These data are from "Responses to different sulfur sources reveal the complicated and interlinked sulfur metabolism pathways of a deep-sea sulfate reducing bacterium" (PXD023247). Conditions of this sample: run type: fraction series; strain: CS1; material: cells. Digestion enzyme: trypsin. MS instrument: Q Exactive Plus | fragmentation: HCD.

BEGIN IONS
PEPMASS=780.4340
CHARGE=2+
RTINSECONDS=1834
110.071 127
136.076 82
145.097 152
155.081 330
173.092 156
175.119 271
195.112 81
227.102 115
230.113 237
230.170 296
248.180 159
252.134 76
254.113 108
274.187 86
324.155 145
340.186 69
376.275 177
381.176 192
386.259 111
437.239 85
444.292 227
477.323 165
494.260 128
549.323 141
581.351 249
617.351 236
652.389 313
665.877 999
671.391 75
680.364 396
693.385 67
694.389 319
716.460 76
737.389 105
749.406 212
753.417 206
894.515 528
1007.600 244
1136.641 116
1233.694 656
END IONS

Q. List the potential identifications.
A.
#1 TAGPPEILEAHGIVR (confident)

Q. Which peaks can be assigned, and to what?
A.
- y(1), 175.119
- y(2), 274.187
- y(4), 444.292
- y(5), 581.351
- y(6), 652.389
- y(8), 894.515
- y(9), 1007.600
- y(10), 1136.641
- y(11), 1233.694
- y(11)++, 617.351
- y(12)++, 665.877
- y(13)++, 694.389
- b(2), 173.092
- b(3), 230.113
- b(2)-H2O, 155.081
- a(2), 145.097
- int. PP, 195.112
- int. PE, 227.102
- int. GPP, 252.134
- int. PPE, 324.155
- int. PEI, 340.186
- int. GPPE, 381.176
- int. PPEI, 437.239
- imm H, 110.071

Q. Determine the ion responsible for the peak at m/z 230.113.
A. The peak at m/z 230.113 belongs to b(3), i.e. the first 3 residues (TAG), charge 1+.